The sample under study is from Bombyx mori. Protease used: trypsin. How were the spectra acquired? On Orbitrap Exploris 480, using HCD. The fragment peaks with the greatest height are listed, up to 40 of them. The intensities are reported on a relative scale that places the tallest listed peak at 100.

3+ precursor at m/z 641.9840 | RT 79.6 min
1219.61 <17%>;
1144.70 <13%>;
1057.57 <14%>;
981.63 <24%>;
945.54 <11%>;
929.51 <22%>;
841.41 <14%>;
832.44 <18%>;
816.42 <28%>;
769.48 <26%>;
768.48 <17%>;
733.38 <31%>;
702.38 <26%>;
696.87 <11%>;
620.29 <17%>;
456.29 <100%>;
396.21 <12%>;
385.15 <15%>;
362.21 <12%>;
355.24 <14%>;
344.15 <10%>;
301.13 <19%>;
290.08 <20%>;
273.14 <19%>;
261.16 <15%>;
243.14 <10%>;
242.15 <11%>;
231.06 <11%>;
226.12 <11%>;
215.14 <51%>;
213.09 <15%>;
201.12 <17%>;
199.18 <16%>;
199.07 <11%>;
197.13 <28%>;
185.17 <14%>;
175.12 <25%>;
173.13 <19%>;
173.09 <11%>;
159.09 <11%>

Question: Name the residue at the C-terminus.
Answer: It is lysine (K).

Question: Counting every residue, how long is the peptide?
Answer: It contains 16 residues.

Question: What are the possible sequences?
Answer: EIC(cam)EFGDKLVLEETNK
P(correct): 0.99
Next best: nothing close

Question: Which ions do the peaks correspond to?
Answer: 261.16 -> y2 +NK; 362.21 -> y3 +T; 620.29 -> y5 +EE; 733.38 -> y6 +L; 832.44 -> y7 +V; 945.54 -> y8 +L; 696.87 -> y12^2; 841.41 -> y14^2 +C(cam)E; 243.14 -> b2 +EI; 173.09 -> y3-NH3^2; 385.15 -> b3-H2O; 215.14 -> a2
Probably co-isolated: LLQINPDITTR (2+), giving 175.12 -> y1; 355.24 -> b3; 702.38 -> y6; 816.42 -> y7; 929.51 -> y8; 1057.57 -> y9